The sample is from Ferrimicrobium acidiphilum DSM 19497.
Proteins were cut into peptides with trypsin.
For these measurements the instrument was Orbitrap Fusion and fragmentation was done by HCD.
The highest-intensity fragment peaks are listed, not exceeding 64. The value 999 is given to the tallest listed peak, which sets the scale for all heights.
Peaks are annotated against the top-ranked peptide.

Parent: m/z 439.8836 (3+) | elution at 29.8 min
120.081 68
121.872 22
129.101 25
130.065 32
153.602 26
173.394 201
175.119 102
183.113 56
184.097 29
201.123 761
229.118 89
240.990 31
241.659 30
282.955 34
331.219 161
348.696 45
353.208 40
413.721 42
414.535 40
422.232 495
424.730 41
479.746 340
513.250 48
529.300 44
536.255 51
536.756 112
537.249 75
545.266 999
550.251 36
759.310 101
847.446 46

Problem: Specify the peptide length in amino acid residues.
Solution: The peptide has 10 residues.

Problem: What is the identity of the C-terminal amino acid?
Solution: The residue is arginine (R).

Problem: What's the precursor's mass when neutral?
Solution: Using (m/z − 1.00728) × 3, the mass is 1316.629 Da.

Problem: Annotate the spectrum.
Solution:
- 120.081: immonium F
- 175.119: y1
- 201.123: a2
- 229.118: b2
- 331.219: y2
- 348.696: y5²⁺
- 413.721: y6-NH3²⁺
- 422.232: y6²⁺
- 479.746: y7²⁺
- 536.255: y8-H2O²⁺
- 536.756: y8-NH3²⁺
- 545.266: y8²⁺
- 759.310: b6

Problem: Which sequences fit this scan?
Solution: DLMDFHLDRR
Match confidence: 99%
Not ruled out: none

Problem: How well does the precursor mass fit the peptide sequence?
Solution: Theoretical m/z = 439.8838, thus error = -0.4 ppm.

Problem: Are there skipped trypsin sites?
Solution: 1 in total, after R9.

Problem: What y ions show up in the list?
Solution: y1, y2, y5, y6, y7 and y8.

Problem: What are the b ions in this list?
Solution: b2 and b6.